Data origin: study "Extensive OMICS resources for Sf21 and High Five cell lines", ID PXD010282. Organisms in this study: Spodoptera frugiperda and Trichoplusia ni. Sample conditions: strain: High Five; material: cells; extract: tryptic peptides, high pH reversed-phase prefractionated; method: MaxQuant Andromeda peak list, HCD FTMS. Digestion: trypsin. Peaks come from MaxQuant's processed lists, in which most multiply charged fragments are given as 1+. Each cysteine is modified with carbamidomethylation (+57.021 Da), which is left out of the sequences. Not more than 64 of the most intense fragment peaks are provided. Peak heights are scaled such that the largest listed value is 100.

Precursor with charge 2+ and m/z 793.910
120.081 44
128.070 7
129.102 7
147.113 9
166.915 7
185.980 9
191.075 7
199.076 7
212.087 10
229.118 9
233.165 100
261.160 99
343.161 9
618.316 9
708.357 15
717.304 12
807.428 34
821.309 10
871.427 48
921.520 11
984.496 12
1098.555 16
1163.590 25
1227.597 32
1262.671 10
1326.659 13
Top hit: FLVENIYTM[Oxidation]AELK
Est. probability: 99%
Alternative assignments: none in contention
PTMs: oxidation on M9 | Chemical formula: C73H115N15O22S | Calculated monoisotopic mass: 1585.8062 Da | Bonds covered: 7 of 12 | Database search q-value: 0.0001 | Protein's organism: Trichoplusia ni | Neutral mass: 1585.805 Da
Matched peaks: a2 at 233.165; b2 at 261.160; y7 at 871.427; Imm-F at 120.081; y7-CH4SO at 807.428; y10 at 1227.597; y10-CH4SO at 1163.590; y9 at 1098.555; y6 at 708.357; y11 at 1326.659; y8 at 984.496; y11-CH4SO at 1262.671; internal-VEN at 343.161; y1 at 147.113; internal-VE at 229.118; y1-H2O at 129.102